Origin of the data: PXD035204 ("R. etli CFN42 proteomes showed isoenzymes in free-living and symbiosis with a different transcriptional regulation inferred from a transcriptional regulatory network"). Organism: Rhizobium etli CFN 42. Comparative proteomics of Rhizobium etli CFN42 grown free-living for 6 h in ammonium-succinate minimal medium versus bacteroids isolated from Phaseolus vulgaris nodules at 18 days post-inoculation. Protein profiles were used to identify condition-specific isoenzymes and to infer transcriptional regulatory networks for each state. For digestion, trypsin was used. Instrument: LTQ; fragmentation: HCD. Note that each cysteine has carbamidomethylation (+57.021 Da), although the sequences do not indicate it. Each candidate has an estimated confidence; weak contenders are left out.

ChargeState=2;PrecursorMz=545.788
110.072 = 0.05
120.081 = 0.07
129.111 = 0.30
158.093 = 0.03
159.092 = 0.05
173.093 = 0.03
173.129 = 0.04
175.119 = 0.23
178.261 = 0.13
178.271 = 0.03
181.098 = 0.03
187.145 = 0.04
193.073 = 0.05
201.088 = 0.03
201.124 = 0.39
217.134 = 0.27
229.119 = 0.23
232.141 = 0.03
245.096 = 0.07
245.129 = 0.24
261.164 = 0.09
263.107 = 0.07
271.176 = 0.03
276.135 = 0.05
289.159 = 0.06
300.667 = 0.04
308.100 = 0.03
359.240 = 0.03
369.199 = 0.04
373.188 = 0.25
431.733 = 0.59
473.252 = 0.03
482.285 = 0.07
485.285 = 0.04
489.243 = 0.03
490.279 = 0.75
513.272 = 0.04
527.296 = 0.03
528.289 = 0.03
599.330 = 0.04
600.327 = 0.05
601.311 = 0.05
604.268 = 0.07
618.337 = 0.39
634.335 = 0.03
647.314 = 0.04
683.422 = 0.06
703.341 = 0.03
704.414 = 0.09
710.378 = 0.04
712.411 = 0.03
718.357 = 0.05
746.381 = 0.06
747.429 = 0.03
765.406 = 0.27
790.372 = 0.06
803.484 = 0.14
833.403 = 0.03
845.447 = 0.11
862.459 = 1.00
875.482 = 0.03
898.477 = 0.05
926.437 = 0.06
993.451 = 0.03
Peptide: VEPFQPAFR
Est. probability: 99%
Other possibilities: -
Mods: none; Molecular formula: C52H75N13O13; Theoretical neutral mass: 1089.5607 Da; Share of listed intensity explained: 65%; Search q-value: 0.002; Protein: Sensory box/GGDEF family protein (RHE_CH00976, Q2KBJ9); Location: 692-700; Protein's organism: Rhizobium etli; Observed mass: 1089.561 Da; Residues the ladder does not order: V1-E2, P6-F8
Labelled peaks:
175.119,y_1+
490.279,y_4+
618.337,y_5+
765.406,y_6+
862.459,y_7+
431.733,y_7++
229.119,b_2+
158.093,y_1-NH3+
473.252,y_4-NH3+
601.311,y_5-NH3+
201.124,a_2+
217.134,PF-CO internal
245.129,PF internal
276.135,FQ internal
373.188,PFQ internal
120.081,Imm-F